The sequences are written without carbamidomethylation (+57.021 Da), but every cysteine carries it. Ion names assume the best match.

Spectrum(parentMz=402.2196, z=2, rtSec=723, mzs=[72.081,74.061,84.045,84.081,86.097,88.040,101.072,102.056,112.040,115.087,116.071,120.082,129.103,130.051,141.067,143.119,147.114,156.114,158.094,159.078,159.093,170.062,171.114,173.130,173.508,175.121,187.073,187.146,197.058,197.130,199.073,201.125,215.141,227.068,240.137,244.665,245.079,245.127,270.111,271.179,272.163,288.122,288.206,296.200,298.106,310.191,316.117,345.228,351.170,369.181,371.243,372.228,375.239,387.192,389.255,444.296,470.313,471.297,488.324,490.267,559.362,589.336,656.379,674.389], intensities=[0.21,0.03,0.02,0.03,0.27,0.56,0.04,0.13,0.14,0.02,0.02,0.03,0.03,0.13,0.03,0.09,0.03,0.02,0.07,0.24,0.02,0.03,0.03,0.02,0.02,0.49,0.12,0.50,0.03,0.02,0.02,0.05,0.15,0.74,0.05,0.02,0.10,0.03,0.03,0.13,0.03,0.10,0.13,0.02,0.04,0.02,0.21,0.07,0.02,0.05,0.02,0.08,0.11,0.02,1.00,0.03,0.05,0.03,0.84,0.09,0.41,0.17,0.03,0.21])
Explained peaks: 175.12 -> y1, 288.21 -> y2, 389.26 -> y3, 488.32 -> y4, 244.67 -> y4 2+, 559.36 -> y5, 674.39 -> y6, 130.05 -> b1, 245.08 -> b2, 316.12 -> b3, 158.09 -> y1-NH3, 271.18 -> y2-NH3, 371.24 -> y3-H2O, 372.23 -> y3-NH3, 470.31 -> y4-H2O, 471.30 -> y4-NH3, 656.38 -> y6-H2O, 227.07 -> b2-H2O, 298.11 -> b3-H2O, 102.06 -> a1, 288.12 -> a3, 143.12 -> internal AV-CO, 159.08 -> internal DA-CO, 171.11 -> internal AV, 173.13 -> internal VT-CO, 187.07 -> internal DA, 187.15 -> internal TI-CO, 197.13 -> internal TI-H2O, 201.13 -> internal VT, 215.14 -> internal TI, 272.16 -> internal AVT, 387.19 -> internal DAVT, 72.08 -> immonium V, 74.06 -> immonium T, 86.10 -> immonium L/I, 88.04 -> immonium D
Candidate peptides:
1. [+42.0106]-SDAVTIR	99%
Modifications: acetylation on the N-terminus; Calculated mass: 802.4185 Da; Error: +7.7 ppm; Explained intensity: 86%; Cleavages seen: 6 of 6; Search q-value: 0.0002; Species: Saccharomyces cerevisiae; Precursor neutral mass: 802.425 Da; Residues the ladder does not order: none

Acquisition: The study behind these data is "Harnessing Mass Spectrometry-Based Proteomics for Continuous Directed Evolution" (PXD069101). In terms of species, the sample is from Saccharomyces cerevisiae. Digestion was done with trypsin. Fragmentation type: HCD.